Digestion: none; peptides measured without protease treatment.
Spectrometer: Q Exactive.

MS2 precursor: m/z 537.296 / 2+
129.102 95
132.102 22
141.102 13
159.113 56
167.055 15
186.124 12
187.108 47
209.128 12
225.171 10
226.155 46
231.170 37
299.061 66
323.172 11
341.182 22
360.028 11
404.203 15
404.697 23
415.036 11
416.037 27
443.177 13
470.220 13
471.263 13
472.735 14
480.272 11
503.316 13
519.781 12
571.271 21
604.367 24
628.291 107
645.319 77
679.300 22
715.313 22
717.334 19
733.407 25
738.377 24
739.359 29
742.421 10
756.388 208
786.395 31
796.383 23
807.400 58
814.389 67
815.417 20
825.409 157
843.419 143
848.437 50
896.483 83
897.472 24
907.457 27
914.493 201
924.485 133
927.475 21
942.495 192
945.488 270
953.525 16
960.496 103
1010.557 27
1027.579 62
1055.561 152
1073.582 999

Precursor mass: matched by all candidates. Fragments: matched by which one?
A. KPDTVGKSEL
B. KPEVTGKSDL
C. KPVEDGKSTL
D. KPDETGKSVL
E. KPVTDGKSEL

D fits best. b and y ion matches: 7 for A, 5 for B, 5 for C, 15 for D and 5 for E.

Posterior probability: 0.99
Fragment matches: 132.10 y1, 209.13 b2-NH3, 226.16 b2, 231.17 y2, 323.17 b3-H2O, 341.18 b3, 443.18 PDET internal, 470.22 b4, 503.32 y5, 571.27 b5, 604.37 y6, 628.29 b6, 733.41 y7, 738.38 b7-H2O, 739.36 b7-NH3, 756.39 b7, 825.41 b8-H2O, 843.42 b8, 848.44 y8, 914.49 a9, 924.49 b9-H2O, 927.48 y9-H2O, 942.50 b9, 945.49 y9, 1073.58 p